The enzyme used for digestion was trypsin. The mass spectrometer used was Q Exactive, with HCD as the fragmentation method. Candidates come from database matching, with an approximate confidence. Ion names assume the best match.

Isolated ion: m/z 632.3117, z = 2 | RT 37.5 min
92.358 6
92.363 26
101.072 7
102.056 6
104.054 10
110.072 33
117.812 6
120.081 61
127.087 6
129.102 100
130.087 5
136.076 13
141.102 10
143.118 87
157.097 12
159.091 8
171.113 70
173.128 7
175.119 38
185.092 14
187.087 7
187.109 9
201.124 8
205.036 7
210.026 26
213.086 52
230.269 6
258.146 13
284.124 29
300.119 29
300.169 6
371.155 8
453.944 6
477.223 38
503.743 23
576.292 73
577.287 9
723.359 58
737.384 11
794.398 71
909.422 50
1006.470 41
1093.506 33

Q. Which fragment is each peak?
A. 101.072 [imm(Q)], 120.081 [imm(F)], 143.118 [a2], 157.097 [internal SP-CO], 171.113 [b2], 175.119 [y1], 185.092 [internal SP], 187.109 [internal VS], 213.086 [internal PD], 258.146 [b3], 284.124 [internal PDA], 300.119 [internal SPD], 371.155 [internal SPDA], 477.223 [y4], 503.743 [y9²⁺], 576.292 [y5], 723.359 [y6], 794.398 [y7], 909.422 [y8], 1006.470 [y9], 1093.506 [y10]

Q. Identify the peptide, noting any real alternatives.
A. AVSPDAFVQACR [0.99]

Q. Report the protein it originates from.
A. Intestinal mucin-like protein (LOC106591145, A0ABM3CIE7), residues 523 to 534.

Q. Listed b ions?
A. b2 and b3.